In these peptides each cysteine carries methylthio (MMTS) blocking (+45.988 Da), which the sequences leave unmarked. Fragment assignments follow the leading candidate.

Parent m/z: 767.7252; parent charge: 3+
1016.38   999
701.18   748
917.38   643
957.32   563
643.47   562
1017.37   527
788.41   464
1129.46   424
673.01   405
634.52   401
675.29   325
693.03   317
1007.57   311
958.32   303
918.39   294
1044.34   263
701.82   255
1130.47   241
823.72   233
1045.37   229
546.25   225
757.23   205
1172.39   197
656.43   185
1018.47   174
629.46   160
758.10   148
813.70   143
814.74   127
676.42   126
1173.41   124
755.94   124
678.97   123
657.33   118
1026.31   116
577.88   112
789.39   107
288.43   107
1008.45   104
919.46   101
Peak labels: 546.25 (y4), 577.88 (b11-H2O 2+), 629.46 (y10 2+), 634.52 (b12-H2O 2+), 643.47 (b12 2+), 656.43 (b6), 673.01 (y11 2+), 675.29 (y5), 676.42 (y5 iso1), 693.03 (b13 2+), 701.18 (y18 3+), 788.41 (y6), 789.39 (y6 iso1), 813.70 (b15 2+), 823.72 (y14 2+), 917.38 (y7), 918.39 (y7 iso1), 957.32 (b9), 958.32 (b9 iso1), 1007.57 (b18 2+), 1016.38 (y8), 1017.37 (y8 iso1), 1026.31 (b10-H2O), 1044.34 (b10), 1129.46 (y9), 1130.47 (y9 iso1), 1172.39 (b11), 1173.41 (b11 iso1)
Candidate: AELRADDGESKIVELEEELR
Posterior probability: 0.99
Modifications: none
Elemental formula: C96H161N27O38
Calculated mass: 2300.1496 Da
Precursor mass error: +1.8 ppm
Share of listed intensity explained: 84%
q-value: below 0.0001
Source protein: Tropomyosin (BEMITA_LOCUS3840, A0A9P0CAC4)
Organism: Bemisia tabaci
Precursor neutral mass: 2300.154 Da
Stretches of unproven order: A1-E2, L3-D6, D7-E9, L19-R20

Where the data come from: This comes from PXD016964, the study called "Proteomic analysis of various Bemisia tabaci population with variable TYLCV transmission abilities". Source organism: Bemisia tabaci. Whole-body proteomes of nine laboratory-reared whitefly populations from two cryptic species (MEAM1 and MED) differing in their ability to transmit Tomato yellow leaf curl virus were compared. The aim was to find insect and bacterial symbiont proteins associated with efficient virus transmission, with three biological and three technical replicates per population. Proteins were subjected to digestion with trypsin. Measurements were performed with LTQ Orbitrap Velos as the instrument. MS2 resolution: low (0.5 m/z tolerance).